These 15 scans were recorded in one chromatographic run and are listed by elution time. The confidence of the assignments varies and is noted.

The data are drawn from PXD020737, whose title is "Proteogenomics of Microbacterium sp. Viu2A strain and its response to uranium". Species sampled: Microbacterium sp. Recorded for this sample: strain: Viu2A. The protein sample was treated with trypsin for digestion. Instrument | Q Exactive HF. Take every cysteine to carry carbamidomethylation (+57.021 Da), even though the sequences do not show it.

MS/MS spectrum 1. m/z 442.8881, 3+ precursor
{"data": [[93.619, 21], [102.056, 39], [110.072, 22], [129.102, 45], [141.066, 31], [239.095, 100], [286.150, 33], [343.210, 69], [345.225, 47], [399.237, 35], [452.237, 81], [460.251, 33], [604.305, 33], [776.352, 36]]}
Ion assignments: 345.23: y3 +LGR, 460.25: y4 +D, 604.31: y6 +GS, 776.35: y8 +GD, 452.24: b4, 110.07: Imm-H
Possible identities:
#1 TRHGVGDGSDLGR | 90%
Modified residues: none; Molecular formula: C52H87N21O20; Theoretical neutral mass: 1325.6436 Da; Precursor error: -0.9 ppm; Bonds covered: 5 of 12

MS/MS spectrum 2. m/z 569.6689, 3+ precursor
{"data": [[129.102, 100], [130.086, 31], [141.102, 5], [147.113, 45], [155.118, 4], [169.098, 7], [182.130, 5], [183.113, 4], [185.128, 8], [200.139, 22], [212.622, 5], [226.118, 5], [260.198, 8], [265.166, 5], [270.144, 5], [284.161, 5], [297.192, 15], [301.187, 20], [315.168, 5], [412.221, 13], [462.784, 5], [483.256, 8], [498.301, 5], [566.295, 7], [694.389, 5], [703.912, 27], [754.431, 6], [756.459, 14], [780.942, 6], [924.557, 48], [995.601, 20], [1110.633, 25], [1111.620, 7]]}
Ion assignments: 147.11: y1 +K, 260.20: y2 +L, 756.46: y7, 924.56: y9 +PA, 462.78: y9++, 995.60: y10 +A, 498.30: y10++, 1110.63: y11 +D, 703.91: y14++ +PAK, 754.43: y15++ +T, 200.14: b2 +KA, 301.19: b3 +T, 780.94: b16++, 129.10: y1-H2O, 130.09: y1-NH3, 182.13: b2-H2O, 183.11: b2-NH3, 284.16: b3-NH3, 694.39: b7-H2O, 141.10: int PA-CO, 169.10: int PA, 270.14: int ATP, 297.19: int PAK, 315.17: int AKD, 412.22: int PAKD, 483.26: int PAKDA
Possible identities:
#1 KATPAKDAPASRPGVLK | 99%
Modified residues: none; Molecular formula: C75H131N23O22; Theoretical neutral mass: 1705.9839 Da; Precursor error: +0.6 ppm; Bonds covered: 8 of 16

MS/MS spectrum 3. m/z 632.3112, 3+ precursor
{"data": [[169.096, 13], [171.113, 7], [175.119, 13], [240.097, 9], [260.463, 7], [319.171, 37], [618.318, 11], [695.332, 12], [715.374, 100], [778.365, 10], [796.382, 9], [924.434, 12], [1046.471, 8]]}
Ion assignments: 175.12: y1 +R, 319.17: y3 +GS, 618.32: y6 +ALD, 715.37: y7 +P, 695.33: b7, 796.38: b8 +T, 924.43: b9 +Q, 778.37: b8-H2O, 169.10: int PA, 171.11: int GI
Possible identities:
#1 GGGIHCITQQQPALDGSR | 90%
Modified residues: only the fixed ones; Molecular formula: C77H127N27O27S; Theoretical neutral mass: 1893.9115 Da; Precursor error: +0.1 ppm; Bonds covered: 7 of 17

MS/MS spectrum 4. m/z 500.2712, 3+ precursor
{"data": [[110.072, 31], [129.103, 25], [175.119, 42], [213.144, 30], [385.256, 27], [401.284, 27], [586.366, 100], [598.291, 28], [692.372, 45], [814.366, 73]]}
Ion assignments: 175.12: y1 +R, 401.28: y3 +LI, 586.37: y5 +GQ, 598.29: b6, 814.37: b8 +SE
Possible identities:
#1 TREPGGSEVGQLIR | 90%
Modified residues: none; Molecular formula: C62H107N21O22; Theoretical neutral mass: 1497.7900 Da; Precursor error: +1.2 ppm; Bonds covered: 5 of 13

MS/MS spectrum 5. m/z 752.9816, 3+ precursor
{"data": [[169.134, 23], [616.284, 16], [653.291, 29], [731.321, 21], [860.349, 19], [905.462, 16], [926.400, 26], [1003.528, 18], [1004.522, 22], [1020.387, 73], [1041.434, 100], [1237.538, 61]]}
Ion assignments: 653.29: y5, 926.40: y7 +CI, 1041.43: y8 +D, 1237.54: y10 +PV, 616.28: b5, 731.32: b6 +D, 860.35: b7 +E, 1020.39: b8 +C
Possible identities:
#1 DRACIDECPVDCIYEGER | 90%
Modified residues: only the fixed ones; Molecular formula: C90H141N27O35S3; Theoretical neutral mass: 2255.9246 Da; Precursor error: -0.7 ppm; Bonds covered: 7 of 17

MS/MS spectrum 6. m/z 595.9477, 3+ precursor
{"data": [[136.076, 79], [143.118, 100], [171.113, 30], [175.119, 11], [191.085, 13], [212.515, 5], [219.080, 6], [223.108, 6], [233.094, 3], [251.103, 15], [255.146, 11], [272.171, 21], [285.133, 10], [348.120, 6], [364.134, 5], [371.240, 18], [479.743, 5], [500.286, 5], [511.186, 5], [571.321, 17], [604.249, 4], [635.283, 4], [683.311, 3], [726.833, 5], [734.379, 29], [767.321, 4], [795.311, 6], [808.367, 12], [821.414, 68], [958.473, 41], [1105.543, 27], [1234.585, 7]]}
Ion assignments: 175.12: y1 +R, 272.17: y2 +P, 371.24: y3 +V, 500.29: y4 +E, 571.32: y5 +A, 734.38: y6 +Y, 821.41: y7 +S, 958.47: y8 +H, 479.74: y8++, 1105.54: y9 +F, 1234.59: y10 +E, 683.31: y11++ +M, 726.83: y12++ +S, 808.37: y13++ +Y, 171.11: b2 +AV, 255.15: y2-NH3, 143.12: a2, 191.09: int SM-CO, 219.08: int SM, 223.11: int YS-CO, 233.09: int YS-H2O, 251.10: int YS, 285.13: int FH, 348.12: int SME, 511.19: int YSME, 136.08: Imm-Y
Possible identities:
#1 AVYSMEFHSYAEVPR | 99%
Modified residues: none; Molecular formula: C81H116N20O24S; Theoretical neutral mass: 1784.8192 Da; Precursor error: +1.2 ppm; Bonds covered: 13 of 14

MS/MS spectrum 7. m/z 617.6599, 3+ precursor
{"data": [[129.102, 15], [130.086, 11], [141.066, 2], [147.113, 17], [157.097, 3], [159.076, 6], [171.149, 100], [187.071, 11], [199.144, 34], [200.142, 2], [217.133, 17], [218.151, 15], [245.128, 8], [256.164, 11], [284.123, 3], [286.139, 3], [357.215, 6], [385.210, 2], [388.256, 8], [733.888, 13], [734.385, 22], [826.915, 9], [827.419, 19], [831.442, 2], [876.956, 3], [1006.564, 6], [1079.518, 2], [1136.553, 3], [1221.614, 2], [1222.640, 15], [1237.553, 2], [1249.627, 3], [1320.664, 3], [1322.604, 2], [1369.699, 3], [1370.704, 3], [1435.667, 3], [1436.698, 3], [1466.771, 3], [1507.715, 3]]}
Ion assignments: 147.11: y1 +K, 218.15: y2 +A, 388.26: y4 +GL, 1006.56: y9, 1222.64: y11 +SE, 1369.70: y12 +F, 1466.77: y13 +P, 733.89: y13++, 826.92: y15++ +GE, 199.14: b2 +VV, 256.16: b3 +G, 385.21: b4 +E, 129.10: y1-H2O, 130.09: y1-NH3, 171.15: a2, 357.22: a4, 157.10: int VG, 159.08: int GE-CO, 187.07: int GE, 217.13: int PF-CO, 245.13: int PF, 284.12: int GEP, 286.14: int VGE, 734.39: y13++ isotope, 1370.70: y12 isotope
Possible identities:
#1 VVGEPFSEERYGIGLAK | 99%
Modified residues: none; Molecular formula: C84H131N21O26; Theoretical neutral mass: 1849.9574 Da; Precursor error: +0.2 ppm; Bonds covered: 9 of 16

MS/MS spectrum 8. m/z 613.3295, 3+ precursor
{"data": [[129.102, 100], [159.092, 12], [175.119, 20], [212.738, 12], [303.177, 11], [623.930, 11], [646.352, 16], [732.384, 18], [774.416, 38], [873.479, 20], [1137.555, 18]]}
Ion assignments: 175.12: y1 +R, 303.18: y2 +Q, 646.35: y5 +TLE, 774.42: y6 +Q, 873.48: y7 +V
Possible identities:
#1 KFDDIAFKVQTLEQR | 90%
Modified residues: none; Molecular formula: C83H132N22O25; Theoretical neutral mass: 1836.9734 Da; Precursor error: -3.7 ppm; Bonds covered: 5 of 14

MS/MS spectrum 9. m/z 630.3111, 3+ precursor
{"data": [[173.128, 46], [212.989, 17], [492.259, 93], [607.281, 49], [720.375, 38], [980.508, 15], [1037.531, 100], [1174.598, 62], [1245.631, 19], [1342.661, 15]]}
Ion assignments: 492.26: y4, 607.28: y5 +D, 720.38: y6 +L, 980.51: y8 +FL, 1037.53: y9 +G, 1174.60: y10 +H, 1245.63: y11 +A, 173.13: a2
Possible identities:
#1 LSQEDAAHGFLLDGYPR | 90%
Modified residues: none; Molecular formula: C84H125N23O27; Theoretical neutral mass: 1887.9115 Da; Precursor error: -0.0 ppm; Bonds covered: 7 of 16

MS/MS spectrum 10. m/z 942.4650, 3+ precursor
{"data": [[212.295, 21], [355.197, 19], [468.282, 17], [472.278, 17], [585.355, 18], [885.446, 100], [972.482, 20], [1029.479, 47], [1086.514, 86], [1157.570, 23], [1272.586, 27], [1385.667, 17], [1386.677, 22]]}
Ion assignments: 885.45: y7, 972.48: y8 +S, 1029.48: y9 +G, 1086.51: y10 +G, 1157.57: y11 +A, 1272.59: y12 +D, 1385.67: y13 +L, 472.28: b5, 585.36: b6 +I, 1386.68: y13 isotope
Possible identities:
#1 TAVSLIGASDPGAGGSVLDAGGSPEQNLER | 90%
Modified residues: none; Molecular formula: C117H193N35O46; Theoretical neutral mass: 2824.3839 Da; Precursor error: -3.8 ppm; Bonds covered: 9 of 29

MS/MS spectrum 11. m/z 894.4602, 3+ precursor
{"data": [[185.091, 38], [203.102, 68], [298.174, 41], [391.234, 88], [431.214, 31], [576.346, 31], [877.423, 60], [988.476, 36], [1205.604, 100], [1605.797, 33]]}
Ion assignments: 391.23: y3 +PFK, 576.35: y5 +GK, 877.42: y8 +GED, 1205.60: y11 +SLQ, 1605.80: y15, 203.10: b2 +TT, 431.21: b4 +LD, 988.48: y9-NH3, 185.09: b2-H2O, 298.17: b3-H2O
Possible identities:
#1 TTLDFVTAVQGETISLQGEDGKPFK | 90%
Modified residues: none; Molecular formula: C119H189N29O41; Theoretical neutral mass: 2680.3596 Da; Precursor error: -0.3 ppm; Bonds covered: 7 of 24

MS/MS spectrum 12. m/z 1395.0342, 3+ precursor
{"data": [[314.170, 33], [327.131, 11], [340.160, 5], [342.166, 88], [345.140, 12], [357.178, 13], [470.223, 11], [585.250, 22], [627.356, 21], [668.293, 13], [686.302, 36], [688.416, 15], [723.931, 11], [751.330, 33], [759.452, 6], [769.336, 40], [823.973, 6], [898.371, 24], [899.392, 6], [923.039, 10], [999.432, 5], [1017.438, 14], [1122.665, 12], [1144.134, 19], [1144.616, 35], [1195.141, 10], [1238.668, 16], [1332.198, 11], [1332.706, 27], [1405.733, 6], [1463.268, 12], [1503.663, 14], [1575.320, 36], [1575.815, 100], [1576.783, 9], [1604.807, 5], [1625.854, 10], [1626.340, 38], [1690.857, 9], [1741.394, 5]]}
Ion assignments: -
Possible identities: no confident match

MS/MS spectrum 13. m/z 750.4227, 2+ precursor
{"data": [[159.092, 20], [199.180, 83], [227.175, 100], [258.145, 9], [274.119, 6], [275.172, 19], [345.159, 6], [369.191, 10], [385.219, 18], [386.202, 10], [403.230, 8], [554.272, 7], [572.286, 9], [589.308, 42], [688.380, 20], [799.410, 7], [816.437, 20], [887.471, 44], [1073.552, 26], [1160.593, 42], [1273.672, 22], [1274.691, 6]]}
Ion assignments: 275.17: y2 +QK, 403.23: y3 +Q, 589.31: y4 +W, 688.38: y5 +V, 816.44: y6 +Q, 887.47: y7 +A, 1073.55: y8 +W, 1160.59: y9 +S, 1273.67: y10 +L, 227.18: b2 +LL, 258.15: y2-NH3, 385.22: y3-H2O, 386.20: y3-NH3, 572.29: y4-NH3, 799.41: y6-NH3, 199.18: a2, 274.12: int SW, 159.09: Imm-W
Possible identities:
#1 LLLSWAQVWQQK | 99%
Modified residues: none; Molecular formula: C72H110N18O17; Theoretical neutral mass: 1498.8296 Da; Precursor error: +0.8 ppm; Bonds covered: 9 of 11

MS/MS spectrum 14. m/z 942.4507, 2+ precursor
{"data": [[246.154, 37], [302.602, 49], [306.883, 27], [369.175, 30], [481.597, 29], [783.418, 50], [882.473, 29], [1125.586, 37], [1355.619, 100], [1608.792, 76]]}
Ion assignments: 246.15: y2 +AR, 783.42: y6, 882.47: y7 +V, 1125.59: y9 +NE, 1355.62: y11 +DD, 1608.79: y14 +PGV, 369.18: int PGVD
Possible identities:
#1 GAFPGVDDNEVYNFLAR | 90%
Modified residues: none; Molecular formula: C85H122N22O27; Theoretical neutral mass: 1882.8850 Da; Precursor error: +1.0 ppm; Bonds covered: 6 of 16

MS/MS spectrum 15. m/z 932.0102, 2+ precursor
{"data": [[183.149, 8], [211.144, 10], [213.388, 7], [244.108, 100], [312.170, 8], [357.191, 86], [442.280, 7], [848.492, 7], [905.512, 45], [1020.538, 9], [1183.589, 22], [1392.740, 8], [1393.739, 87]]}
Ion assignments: 848.49: y7, 905.51: y8 +G, 1392.74: y12, 244.11: b2 +WG, 357.19: b3 +L, 183.15: int IP-CO, 211.14: int IP, 1393.74: y12 isotope
Possible identities:
#1 WGLIPLYNGPQIYTVK via the M+1 peak | 45%
#2 WGIVLRSAGFCRLATR | 10%
Another sequence also explains some of the peaks.